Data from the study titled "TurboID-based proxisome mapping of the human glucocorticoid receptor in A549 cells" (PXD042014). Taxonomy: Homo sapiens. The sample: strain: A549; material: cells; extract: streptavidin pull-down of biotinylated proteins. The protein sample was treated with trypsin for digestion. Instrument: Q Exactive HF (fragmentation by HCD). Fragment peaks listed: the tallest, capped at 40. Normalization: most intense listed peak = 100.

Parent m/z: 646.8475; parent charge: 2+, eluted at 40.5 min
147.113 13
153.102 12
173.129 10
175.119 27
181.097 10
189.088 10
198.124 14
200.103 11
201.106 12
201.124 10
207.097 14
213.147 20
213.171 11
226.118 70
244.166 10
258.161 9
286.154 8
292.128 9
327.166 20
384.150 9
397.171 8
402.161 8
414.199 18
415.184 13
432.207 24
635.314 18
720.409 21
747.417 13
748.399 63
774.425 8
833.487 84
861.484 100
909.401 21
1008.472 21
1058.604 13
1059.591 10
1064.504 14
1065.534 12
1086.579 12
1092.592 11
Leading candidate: YRDTVLLPQTS [80%]; alternatively something unlisted [20%]
Observed mass: 1291.680 Da
Annotation:
- y2, 207.097
- y4, 432.207
- b5, 635.314
- b6, 748.399
- b7, 861.484
- b9, 1086.579
- y2-H2O, 189.088
- y4-H2O, 414.199
- y4-NH3, 415.184
- a7, 833.487
- a9, 1058.604
- internal-PQT, 327.166